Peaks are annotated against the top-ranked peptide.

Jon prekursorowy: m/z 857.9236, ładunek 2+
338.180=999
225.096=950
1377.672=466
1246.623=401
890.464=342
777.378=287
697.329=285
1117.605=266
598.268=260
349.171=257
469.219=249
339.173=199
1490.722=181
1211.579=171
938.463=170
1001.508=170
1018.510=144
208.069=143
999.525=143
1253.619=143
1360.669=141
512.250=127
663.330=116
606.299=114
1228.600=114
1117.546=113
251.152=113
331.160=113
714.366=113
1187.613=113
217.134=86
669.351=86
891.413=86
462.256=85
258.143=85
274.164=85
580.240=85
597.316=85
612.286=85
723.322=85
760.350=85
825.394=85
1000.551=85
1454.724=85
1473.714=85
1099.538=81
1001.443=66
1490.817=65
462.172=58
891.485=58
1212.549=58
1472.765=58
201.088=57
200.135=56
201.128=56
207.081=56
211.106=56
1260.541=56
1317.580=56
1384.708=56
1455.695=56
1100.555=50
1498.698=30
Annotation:
- 349.171: y3 +SDK
- 462.256: y4 +I
- 606.299: y6 +GS
- 663.330: y7 +G
- 777.378: y8 +N
- 890.464: y9 +L
- 1018.510: y10 +Q
- 1117.605: y11 +V
- 1246.623: y12 +E
- 1377.672: y13 +M
- 1490.722: y14 +L
- 225.096: b2 +SH
- 338.180: b3 +L
- 469.219: b4 +M
- 598.268: b5 +E
- 697.329: b6 +V
- 825.394: b7 +Q
- 938.463: b8 +L
- 1253.619: b12
- 331.160: y3-H2O
- 760.350: y8-NH3
- 1001.508: y10-NH3
- 1100.555: y11-NH3
- 1228.600: y12-H2O
- 1472.765: y14-H2O
- 1473.714: y14-NH3
- 258.143: GSI internal
Proposed peptide: SHLMEVQLNGGSISDK
Chance of being right: 0.99
Chemical formula: C71H119N21O26S
Matched intensity: 68%
Backbone bonds with an ion: 11 of 15
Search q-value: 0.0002

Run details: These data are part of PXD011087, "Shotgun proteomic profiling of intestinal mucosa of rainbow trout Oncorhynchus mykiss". Sample origin: Oncorhynchus mykiss. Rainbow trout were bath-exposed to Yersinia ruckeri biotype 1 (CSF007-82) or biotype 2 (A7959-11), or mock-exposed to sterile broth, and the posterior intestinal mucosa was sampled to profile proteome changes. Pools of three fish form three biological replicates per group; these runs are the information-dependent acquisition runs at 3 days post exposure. Experimental condition: material: posterior intestinal mucosa; treatment: Yersinia ruckeri biotype 2 (A7959-11) bath exposure; time: 3 days post exposure; extract: FASP tryptic digest. Proteins were proteolysed with trypsin. Tandem mass spectra were obtained on TripleTOF 5600.